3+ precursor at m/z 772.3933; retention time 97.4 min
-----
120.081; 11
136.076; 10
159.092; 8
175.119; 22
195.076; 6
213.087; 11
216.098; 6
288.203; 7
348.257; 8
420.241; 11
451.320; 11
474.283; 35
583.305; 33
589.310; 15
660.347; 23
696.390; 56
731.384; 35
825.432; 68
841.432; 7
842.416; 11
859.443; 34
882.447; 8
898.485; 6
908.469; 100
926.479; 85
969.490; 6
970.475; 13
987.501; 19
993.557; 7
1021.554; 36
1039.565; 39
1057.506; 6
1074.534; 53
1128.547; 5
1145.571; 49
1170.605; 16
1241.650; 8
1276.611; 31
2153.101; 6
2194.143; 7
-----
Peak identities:
y(1)	175.119
y(2)	288.203
y(3)	474.283
y(4)	589.310
y(5)	660.347
y(6)	731.384
y(7)	859.443
y(8)	987.501
y(9)	1074.534
y(10)	1145.571
y(11)	1276.611
b(1)	420.241
b(2)	583.305
b(3)	696.390
b(4)	825.432
b(5)	926.479
b(6)	1039.565
b(7)	1170.605
b(8)	1241.650
y(7)-H2O	841.432
y(7)-NH3	842.416
y(8)-H2O	969.490
y(8)-NH3	970.475
y(9)-NH3	1057.506
y(10)-NH3	1128.547
b(5)-H2O	908.469
b(6)-H2O	1021.554
a(5)	898.485
internal-SQ	216.098
Imm-Y	136.076
Imm-W	159.092
Sequences that fit:
1. [+304.2071]-DYLETLMASQQAADWIR [0.99]
Modifications: a TMTpro tag on the N-terminus
Theoretical neutral mass: 2314.1588 Da
Share of listed intensity explained: 92%
Bond coverage: 16 of 16
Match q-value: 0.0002
Source protein: tRNA-dihydrouridine(47) synthase [NAD(P)(+)]-like (Dus3l, Q3KRC5)
Protein positions: 599-615
Order not shown by the fragments: none

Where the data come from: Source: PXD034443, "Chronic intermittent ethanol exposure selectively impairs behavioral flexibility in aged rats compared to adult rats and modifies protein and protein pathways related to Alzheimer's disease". The sample was sourced from Rattus norvegicus. Experimental condition: material: hippocampus; time: aged (70 weeks old at start); tmt mix: ethanol gavage and water gavage rats; fraction: 4. Protease: trypsin. Data acquired on Q Exactive HF.